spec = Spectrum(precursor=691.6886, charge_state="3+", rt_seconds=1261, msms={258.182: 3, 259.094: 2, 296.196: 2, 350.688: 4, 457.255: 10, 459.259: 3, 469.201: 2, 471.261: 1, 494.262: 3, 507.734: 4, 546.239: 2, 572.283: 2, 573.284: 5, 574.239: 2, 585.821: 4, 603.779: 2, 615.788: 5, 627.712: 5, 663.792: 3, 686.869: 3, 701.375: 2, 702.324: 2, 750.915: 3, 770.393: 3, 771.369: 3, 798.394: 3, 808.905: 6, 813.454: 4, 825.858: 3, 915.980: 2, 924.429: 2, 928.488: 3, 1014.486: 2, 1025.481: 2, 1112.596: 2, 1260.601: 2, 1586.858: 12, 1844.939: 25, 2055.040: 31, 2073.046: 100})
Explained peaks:
| m/z | ion |
|---|---|
| 350.688 | y6²⁺ |
| 457.255 | y4 |
| 469.201 | b4-H2O |
| 546.239 | a5 |
| 572.283 | y5 |
| 573.284 | b11²⁺ |
| 574.239 | b5 |
| 702.324 | b6 |
| 808.905 | b15²⁺ |
| 813.454 | y7 |
| 928.488 | y8 |
| 1260.601 | b12 |
| 1586.858 | y15 |
| 1844.939 | y17 |
| 2073.046 | precursor |
Peptide matches:
1. EVEESKTTALGDLKDPNAR (99%)
Modifications: none
Chemical formula: C86H145N25O34
Calculated monoisotopic mass: 2072.0386 Da
Bonds covered: 9 of 18
Source protein: Ubiquinol-cytochrome c reductase iron-sulfur subunit (BruAb1_1532, F8WJT4)
Precursor neutral mass: 2072.044 Da

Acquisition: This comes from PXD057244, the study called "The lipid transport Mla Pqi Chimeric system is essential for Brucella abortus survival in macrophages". The sample under study is from Brucella abortus. Sample details: material: cell lysate; extract: Strep-tag affinity pull-down of MpcA (MagStrep XT beads). The peptides result from digestion with trypsin. Analysis was carried out on timsTOF Pro.